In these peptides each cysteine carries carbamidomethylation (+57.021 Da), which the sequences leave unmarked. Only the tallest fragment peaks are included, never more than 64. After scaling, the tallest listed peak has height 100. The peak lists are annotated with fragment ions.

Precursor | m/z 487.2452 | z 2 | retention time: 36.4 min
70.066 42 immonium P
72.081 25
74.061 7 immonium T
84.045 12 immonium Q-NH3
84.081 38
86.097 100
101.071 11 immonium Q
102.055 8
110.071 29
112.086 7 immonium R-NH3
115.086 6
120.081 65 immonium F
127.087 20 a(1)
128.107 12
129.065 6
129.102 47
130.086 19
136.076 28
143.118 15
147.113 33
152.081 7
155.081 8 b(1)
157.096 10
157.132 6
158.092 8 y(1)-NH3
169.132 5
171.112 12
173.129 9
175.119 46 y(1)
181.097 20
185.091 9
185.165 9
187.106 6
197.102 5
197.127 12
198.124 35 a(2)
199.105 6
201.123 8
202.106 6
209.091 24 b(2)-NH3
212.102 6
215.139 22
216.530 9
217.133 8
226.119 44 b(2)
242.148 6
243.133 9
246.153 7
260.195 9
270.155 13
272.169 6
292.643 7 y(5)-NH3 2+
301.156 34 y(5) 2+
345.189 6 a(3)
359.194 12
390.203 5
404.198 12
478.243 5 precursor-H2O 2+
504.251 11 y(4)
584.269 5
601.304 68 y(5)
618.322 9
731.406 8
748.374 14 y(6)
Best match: [+26.0157]-QAFPNTNR
Confidence: probable, 85%
Lower-ranked matches: something unlisted (unlikely, 15%)
Error: -1.9 ppm
Explained intensity: 42%
Taxon: Mus musculus
Measured neutral mass: 972.476 Da
Order not fixed by the main ion series: N5-N7

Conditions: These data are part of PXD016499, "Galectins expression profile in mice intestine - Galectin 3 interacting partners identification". organism=Mus musculus. Experimental condition: strain: C57BL/6; material: jejunum enterocytes. Proteins were proteolysed with trypsin. The experiment used HCD for fragmentation.